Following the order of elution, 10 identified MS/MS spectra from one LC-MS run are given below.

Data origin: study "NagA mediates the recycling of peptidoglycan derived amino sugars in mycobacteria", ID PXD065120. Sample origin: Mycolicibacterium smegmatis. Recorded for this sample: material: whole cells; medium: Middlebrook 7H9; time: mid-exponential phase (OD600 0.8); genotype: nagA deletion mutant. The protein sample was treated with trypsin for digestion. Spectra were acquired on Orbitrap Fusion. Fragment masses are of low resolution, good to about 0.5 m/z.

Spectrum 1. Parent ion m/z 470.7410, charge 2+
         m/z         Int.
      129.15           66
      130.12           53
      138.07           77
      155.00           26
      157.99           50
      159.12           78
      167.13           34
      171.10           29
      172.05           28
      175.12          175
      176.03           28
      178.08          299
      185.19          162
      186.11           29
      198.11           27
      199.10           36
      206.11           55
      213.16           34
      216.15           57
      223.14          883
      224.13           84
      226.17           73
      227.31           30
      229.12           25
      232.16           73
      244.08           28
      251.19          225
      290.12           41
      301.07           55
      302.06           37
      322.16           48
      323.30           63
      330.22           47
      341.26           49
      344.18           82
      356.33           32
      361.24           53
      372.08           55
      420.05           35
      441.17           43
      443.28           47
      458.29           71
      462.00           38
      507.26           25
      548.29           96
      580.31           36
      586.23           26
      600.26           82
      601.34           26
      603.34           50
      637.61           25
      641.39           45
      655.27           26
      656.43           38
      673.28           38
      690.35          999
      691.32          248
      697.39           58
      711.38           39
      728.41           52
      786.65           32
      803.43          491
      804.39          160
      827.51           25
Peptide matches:
- HISQNWR (0.99)
Precursor error: -0.1 ppm
Protein match: Glucose-1-phosphate adenylyltransferase (glgC, A0R2E1)
Taxon: Mycolicibacterium smegmatis
Fragment ions:
- y1, 175.12
- y2, 361.24
- y4, 603.34
- y5, 690.35
- y6, 803.43
- b2, 251.19
- b5, 580.31
- y2-NH3, 344.18
- y5-NH3, 673.28
- a2, 223.14
- Imm-W, 159.12
- y5 iso1, 691.32
- y6 iso1, 804.39

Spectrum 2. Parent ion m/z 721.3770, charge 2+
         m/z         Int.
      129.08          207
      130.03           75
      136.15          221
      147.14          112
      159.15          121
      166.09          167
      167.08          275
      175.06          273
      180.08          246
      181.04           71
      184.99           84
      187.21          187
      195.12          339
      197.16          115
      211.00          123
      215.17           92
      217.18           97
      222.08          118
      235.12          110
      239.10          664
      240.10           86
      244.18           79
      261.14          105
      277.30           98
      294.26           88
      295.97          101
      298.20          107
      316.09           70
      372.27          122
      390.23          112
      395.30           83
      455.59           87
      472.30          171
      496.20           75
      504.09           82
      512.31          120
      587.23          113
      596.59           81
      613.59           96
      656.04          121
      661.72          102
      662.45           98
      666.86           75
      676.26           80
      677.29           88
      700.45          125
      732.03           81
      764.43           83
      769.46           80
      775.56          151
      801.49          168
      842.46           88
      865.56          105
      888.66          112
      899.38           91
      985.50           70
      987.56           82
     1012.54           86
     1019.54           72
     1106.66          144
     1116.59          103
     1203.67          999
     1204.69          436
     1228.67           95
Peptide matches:
- THPSMLTSDLALR (0.99)
Precursor error: -0.0 ppm
Protein match: Catalase-peroxidase 1 (katG1, A0R609)
Taxon: Mycolicibacterium smegmatis
Fragment ions:
- y1, 175.06
- y4, 472.30
- y5, 587.23
- y7, 775.56
- y8, 888.66
- y9, 1019.54
- y10, 1106.66
- y11, 1203.67
- b2, 239.10
- a2, 211.00
- a4, 395.30
- y11 iso1, 1204.69

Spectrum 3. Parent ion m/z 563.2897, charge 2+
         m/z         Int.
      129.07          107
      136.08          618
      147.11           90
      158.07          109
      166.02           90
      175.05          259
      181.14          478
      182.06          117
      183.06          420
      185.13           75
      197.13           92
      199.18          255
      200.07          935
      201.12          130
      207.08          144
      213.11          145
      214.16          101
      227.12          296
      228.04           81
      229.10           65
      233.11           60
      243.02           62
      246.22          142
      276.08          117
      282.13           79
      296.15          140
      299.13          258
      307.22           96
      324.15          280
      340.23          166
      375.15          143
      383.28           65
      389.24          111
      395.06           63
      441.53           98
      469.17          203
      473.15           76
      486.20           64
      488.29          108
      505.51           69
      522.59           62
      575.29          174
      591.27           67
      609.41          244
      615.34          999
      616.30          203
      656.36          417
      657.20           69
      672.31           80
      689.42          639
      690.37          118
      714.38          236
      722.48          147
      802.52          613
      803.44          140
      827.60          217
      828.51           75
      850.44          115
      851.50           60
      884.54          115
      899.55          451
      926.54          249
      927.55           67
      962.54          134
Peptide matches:
- YC[+57.0215]INSISLR (0.99)
Precursor error: +0.0 ppm
Protein match: peptide-methionine (R)-S-oxide reductase (MSMEI_2715, I7FK99)
Taxon: Mycolicibacterium smegmatis
Fragment ions:
- y1, 175.05
- y3, 375.15
- y4, 488.29
- y5, 575.29
- y6, 689.42
- y7, 802.52
- y8, 962.54
- b2, 324.15
- y1-NH3, 158.07
- a2, 296.15
- y6 iso1, 690.37
- y7 iso1, 803.44

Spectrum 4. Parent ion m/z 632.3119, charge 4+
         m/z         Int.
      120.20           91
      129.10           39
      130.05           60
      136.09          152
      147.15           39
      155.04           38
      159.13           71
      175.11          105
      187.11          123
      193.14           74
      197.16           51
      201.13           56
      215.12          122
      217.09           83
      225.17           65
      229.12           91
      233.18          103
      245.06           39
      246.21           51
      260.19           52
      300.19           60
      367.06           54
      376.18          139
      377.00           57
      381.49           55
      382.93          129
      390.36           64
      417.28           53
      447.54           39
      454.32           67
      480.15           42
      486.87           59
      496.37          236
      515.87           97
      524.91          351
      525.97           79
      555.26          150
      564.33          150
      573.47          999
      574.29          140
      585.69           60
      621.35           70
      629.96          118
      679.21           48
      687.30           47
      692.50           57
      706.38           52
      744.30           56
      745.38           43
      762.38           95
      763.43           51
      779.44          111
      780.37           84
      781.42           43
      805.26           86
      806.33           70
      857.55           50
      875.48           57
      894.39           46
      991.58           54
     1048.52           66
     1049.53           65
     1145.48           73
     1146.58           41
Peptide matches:
- ELGYSETIFIDLPGPDSHTAHAR (0.99)
Precursor error: -0.1 ppm
Protein match: Thymidylate synthase (MSMEG_2744, A0QVY9)
Taxon: Mycolicibacterium smegmatis
Fragment ions:
- y1, 175.11
- y2, 246.21
- y4, 454.32
- y5, 555.26
- y7, 779.44
- y8, 894.39
- y9, 991.58
- y10, 1048.52
- y10^2, 524.91
- y11, 1145.48
- y11^2, 573.47
- y12^2, 629.96
- y13^2, 687.30
- b3, 300.19
- b6, 679.21
- y2-NH3, 229.12
- y11-H2O^2, 564.33
- b2-H2O, 225.17
- b8-H2O, 875.48
- a2, 215.12
- y9^2 or y14^3, 496.37
- Imm-F, 120.20
- Imm-Y, 136.09
- y11 iso1, 1146.58

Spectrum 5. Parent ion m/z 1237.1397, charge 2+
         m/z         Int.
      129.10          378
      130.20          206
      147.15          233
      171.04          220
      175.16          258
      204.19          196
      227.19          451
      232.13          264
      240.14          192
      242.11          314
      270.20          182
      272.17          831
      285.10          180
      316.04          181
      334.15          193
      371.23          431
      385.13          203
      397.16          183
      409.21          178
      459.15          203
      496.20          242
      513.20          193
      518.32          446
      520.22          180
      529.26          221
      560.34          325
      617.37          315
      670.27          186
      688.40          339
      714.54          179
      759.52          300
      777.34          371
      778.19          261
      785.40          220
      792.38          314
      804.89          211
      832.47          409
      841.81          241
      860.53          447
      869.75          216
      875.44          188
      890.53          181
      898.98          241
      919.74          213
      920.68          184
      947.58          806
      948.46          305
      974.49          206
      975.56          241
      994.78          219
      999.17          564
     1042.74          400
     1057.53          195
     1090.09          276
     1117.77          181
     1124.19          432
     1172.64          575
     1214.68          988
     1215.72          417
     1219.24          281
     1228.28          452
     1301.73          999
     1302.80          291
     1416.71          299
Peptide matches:
- ILYSTVDQHDSPAVSTAAVFVPR (0.99)
Precursor error: -0.0 ppm
Fragment ions:
- y1, 175.16
- y2, 272.17
- y3, 371.23
- y4, 518.32
- y5, 617.37
- y6, 688.40
- y7, 759.52
- y8, 860.53
- y9, 947.58
- y11, 1117.77
- y12, 1214.68
- y13, 1301.73
- y14, 1416.71
- y15^2, 777.34
- y17^2, 898.98
- y19^2, 999.17
- y20^2, 1042.74
- y21^2, 1124.19
- b2, 227.19
- b7, 792.38
- b9, 1057.53
- b10, 1172.64
- b13^2, 714.54
- b5-H2O, 560.34
- prec-H2O^2, 1228.28
- y9 iso1, 948.46
- y12 iso1, 1215.72
- y13 iso1, 1302.80

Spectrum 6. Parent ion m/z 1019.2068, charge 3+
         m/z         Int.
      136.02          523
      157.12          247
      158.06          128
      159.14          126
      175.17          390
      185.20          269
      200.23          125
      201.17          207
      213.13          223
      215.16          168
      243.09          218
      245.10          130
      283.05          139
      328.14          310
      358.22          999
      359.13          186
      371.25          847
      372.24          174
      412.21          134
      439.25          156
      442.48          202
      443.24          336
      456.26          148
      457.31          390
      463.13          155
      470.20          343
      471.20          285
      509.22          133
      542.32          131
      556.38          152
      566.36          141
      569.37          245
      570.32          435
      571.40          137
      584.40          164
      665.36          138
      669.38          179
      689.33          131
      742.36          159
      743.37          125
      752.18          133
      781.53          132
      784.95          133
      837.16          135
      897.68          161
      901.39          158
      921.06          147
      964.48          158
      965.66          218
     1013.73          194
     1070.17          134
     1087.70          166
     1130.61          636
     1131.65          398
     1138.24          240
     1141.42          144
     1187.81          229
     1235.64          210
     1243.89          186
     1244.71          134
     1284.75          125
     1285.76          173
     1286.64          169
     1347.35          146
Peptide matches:
- IEDIVIVTEDGAQSVNNQPHDLVVVPVR (0.90)
Precursor error: -0.0 ppm
Protein match: Dipeptidase pepE (pepE, I7GCC9)
Taxon: Mycolicibacterium smegmatis
Fragment ions:
- y1, 175.17
- y3, 371.25
- y4, 470.20
- y5, 569.37
- y7, 781.53
- y10, 1130.61
- y15^2, 837.16
- y16^2, 901.39
- y23^2, 1243.89
- b2, 243.09
- b3, 358.22
- b5, 570.32
- b21^2, 1138.24
- y1-H2O, 157.12
- b6-H2O, 665.36
- a2, 215.16
- a4, 443.24
- a5, 542.32
- b3 iso1, 359.13
- y3 iso1, 372.24
- b5 iso1, 571.40
- y10 iso1, 1131.65

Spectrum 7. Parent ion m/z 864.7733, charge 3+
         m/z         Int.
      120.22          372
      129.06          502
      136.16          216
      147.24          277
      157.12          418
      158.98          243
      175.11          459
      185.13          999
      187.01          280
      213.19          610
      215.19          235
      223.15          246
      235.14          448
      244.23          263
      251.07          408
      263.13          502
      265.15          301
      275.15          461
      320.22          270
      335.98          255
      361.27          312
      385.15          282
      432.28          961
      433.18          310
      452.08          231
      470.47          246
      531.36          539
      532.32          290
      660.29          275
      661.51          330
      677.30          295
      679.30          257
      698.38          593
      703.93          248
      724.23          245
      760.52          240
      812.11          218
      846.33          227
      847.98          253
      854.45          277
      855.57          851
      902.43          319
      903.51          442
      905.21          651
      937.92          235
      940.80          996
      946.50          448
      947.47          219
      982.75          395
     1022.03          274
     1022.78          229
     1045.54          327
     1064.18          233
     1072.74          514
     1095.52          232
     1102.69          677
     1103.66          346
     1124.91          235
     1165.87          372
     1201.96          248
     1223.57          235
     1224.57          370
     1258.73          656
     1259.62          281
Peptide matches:
- FDGETYAVSGGLHGVGVSVVNALSTR (0.99)
Precursor error: +0.0 ppm
Protein match: DNA gyrase subunit B (gyrB, A0QNE0)
Taxon: Mycolicibacterium smegmatis
Fragment ions:
- y1, 175.11
- y6, 661.51
- y7, 760.52
- y9, 946.50
- y10, 1045.54
- y11, 1102.69
- y13, 1258.73
- y14^2, 698.38
- y17^2, 812.11
- y18^2, 855.57
- y19^2, 905.21
- y20^2, 940.80
- y21^2, 1022.03
- y22^2, 1072.74
- y24^2, 1165.87
- y25^2, 1223.57
- b2, 263.13
- b3, 320.22
- y1-H2O, 157.12
- a2, 235.14
- Imm-F, 120.22
- Imm-Y, 136.16
- y9 iso1, 947.47
- y11 iso1, 1103.66
- y13 iso1, 1259.62

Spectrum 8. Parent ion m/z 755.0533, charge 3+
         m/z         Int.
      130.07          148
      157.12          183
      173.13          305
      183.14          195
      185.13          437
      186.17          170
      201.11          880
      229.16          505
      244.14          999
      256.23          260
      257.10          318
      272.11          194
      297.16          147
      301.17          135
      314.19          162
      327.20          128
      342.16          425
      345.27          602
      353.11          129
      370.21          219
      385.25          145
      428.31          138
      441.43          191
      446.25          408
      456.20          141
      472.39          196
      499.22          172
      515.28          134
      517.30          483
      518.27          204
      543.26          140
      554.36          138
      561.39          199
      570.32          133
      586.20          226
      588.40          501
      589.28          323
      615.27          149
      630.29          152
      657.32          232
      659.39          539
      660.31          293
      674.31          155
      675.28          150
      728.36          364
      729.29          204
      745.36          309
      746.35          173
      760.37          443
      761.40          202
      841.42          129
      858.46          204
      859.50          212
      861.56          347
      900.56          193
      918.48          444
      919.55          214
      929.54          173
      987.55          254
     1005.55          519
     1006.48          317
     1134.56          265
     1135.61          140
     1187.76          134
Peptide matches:
- LDLFNAALAEAESGTTAAATTPK (0.99)
Precursor error: +0.1 ppm
Protein match: Small ribosomal subunit protein bS16 (rpsP, A0QV37)
Taxon: Mycolicibacterium smegmatis
Fragment ions:
- y2, 244.14
- y3, 345.27
- y3^2, 173.13
- y4, 446.25
- y5, 517.30
- y6, 588.40
- y7, 659.39
- y8, 760.37
- y9, 861.56
- y10, 918.48
- y11, 1005.55
- y12, 1134.56
- b2, 229.16
- b3, 342.16
- b6, 674.31
- b7, 745.36
- b8, 858.46
- b9, 929.54
- b12^2, 630.29
- y1-NH3, 130.07
- y3-H2O, 327.20
- y4-H2O, 428.31
- y6-H2O, 570.32
- y11-H2O, 987.55
- b6-NH3, 657.32
- b7-NH3, 728.36
- b8-NH3, 841.42
- a2, 201.11
- a3, 314.19
- b19-H2O^2 or y10-H2O, 900.56
- y5 iso1, 518.27
- y7 iso1, 660.31
- b7-NH3 iso1, 729.29
- b7 iso1, 746.35
- y8 iso1, 761.40
- y10 iso1, 919.55
- y11 iso1, 1006.48
- y12 iso1, 1135.61

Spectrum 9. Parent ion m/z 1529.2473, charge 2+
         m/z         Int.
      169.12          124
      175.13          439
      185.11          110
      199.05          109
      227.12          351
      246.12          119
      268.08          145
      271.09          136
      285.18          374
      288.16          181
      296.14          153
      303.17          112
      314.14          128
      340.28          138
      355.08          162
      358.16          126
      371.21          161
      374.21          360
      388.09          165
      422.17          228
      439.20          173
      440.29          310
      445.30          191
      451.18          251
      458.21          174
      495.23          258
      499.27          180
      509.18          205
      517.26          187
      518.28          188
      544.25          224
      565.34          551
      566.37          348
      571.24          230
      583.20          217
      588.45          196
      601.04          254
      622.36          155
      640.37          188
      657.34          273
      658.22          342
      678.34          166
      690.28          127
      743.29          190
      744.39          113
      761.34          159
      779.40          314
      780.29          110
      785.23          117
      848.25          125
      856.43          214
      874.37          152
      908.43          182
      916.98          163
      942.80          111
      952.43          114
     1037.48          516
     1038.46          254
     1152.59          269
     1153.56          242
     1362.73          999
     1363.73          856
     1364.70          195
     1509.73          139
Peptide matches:
- ATLGNMSPEFGSTAAIFPIDEETINYLR (0.90)
Precursor error: -0.0 ppm
Protein match: Aconitate hydratase A (acnA, A0QX20)
Taxon: Mycolicibacterium smegmatis
Fragment ions:
- y1, 175.13
- y2, 288.16
- y3, 451.18
- y4, 565.34
- y5, 678.34
- y6, 779.40
- y7, 908.43
- y8, 1037.48
- y9, 1152.59
- y11, 1362.73
- y12, 1509.73
- y2-NH3, 271.09
- y6-H2O, 761.34
- b3-H2O, 268.08
- b5-H2O, 439.20
- b5-NH3, 440.29
- b6-NH3, 571.24
- b7-H2O, 657.34
- b7-NH3, 658.22
- y6 iso1, 780.29
- y8 iso1, 1038.46
- y9 iso1, 1153.56
- y11 iso1, 1363.73

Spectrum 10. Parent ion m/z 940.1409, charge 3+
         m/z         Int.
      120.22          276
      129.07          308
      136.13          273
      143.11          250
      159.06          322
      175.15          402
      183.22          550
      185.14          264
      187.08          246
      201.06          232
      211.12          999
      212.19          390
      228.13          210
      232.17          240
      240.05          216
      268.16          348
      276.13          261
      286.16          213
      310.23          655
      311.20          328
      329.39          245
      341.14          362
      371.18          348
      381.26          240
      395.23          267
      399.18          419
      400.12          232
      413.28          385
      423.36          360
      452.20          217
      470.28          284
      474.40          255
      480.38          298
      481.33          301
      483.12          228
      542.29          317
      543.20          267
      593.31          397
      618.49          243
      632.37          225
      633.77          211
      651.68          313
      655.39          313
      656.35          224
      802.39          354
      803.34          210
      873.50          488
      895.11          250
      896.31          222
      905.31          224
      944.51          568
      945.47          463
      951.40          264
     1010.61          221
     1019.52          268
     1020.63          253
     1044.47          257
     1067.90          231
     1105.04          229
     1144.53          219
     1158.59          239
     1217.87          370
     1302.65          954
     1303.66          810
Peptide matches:
- STPLVLGIGDGEMFVGSDVAAFIEHTR (0.99)
Precursor error: +0.0 ppm
Protein match: Glutamine--fructose-6-phosphate aminotransferase [isomerizing] (glmS, O68956)
Taxon: Mycolicibacterium smegmatis
Fragment ions:
- y1, 175.15
- y2, 276.13
- y3, 413.28
- y4, 542.29
- y5, 655.39
- y6, 802.39
- y7, 873.50
- y8, 944.51
- y10, 1158.59
- y12, 1302.65
- y19^2, 1019.52
- b3, 286.16
- b4, 399.18
- b11, 1010.61
- y3-H2O, 395.23
- b3-H2O, 268.16
- b4-H2O, 381.26
- b5-H2O, 480.38
- a5, 470.28
- y16^2 or y26-H2O^3, 905.31
- Imm-F, 120.22
- y6 iso1, 803.34
- y12 iso1, 1303.66